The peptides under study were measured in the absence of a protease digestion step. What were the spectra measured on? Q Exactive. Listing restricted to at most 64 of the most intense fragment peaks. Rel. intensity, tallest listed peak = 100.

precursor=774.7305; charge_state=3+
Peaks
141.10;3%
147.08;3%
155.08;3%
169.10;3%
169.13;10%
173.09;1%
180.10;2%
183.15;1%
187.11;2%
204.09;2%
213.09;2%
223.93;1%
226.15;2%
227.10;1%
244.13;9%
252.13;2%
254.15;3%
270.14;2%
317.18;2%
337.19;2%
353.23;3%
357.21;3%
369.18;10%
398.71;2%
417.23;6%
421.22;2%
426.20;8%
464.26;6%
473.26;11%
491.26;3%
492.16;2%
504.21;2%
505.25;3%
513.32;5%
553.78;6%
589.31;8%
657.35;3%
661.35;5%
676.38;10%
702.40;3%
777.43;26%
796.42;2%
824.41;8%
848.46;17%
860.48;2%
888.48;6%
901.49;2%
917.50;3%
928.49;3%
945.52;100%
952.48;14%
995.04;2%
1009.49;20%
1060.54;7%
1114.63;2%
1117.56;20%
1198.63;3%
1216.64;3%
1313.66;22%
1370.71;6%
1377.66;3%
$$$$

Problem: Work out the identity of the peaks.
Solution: {"147.08": "y1", "244.13": "y2", "357.21": "y3", "513.32": "y4", "676.38": "y5", "777.43": "y6", "848.46": "y7", "945.52": "y8", "473.26": "y8^2+", "1060.54": "y9", "1117.56": "y10", "1216.64": "y11", "657.35": "y12^2+", "1370.71": "y13", "417.23": "b3", "661.35": "b5", "824.41": "b6", "952.48": "b7", "1009.49": "b8", "505.25": "b8^2+", "553.78": "b9^2+", "1377.66": "b12", "227.10": "y2-17", "928.49": "y8-17", "464.26": "y8-18^2+", "1198.63": "y11-18", "353.23": "b3-64", "888.48": "b7-64", "1313.66": "b12-64", "796.42": "a6", "141.10": "int. PA-28", "155.08": "int. GP", "169.10": "int. PA", "173.09": "int. AT", "213.09": "int. DP", "252.13": "int. PAT-18", "254.15": "int. GPV", "270.14": "int. PAT", "369.18": "int. PVGD", "589.31": "int. PATYR", "702.40": "int. PATYRL"}

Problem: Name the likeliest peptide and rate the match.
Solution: IM[+15.9949]RPFYQGPVGDPATYRLPQ - 99%

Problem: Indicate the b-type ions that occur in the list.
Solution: b3, b5, b6, b7, b8, b9 and b12.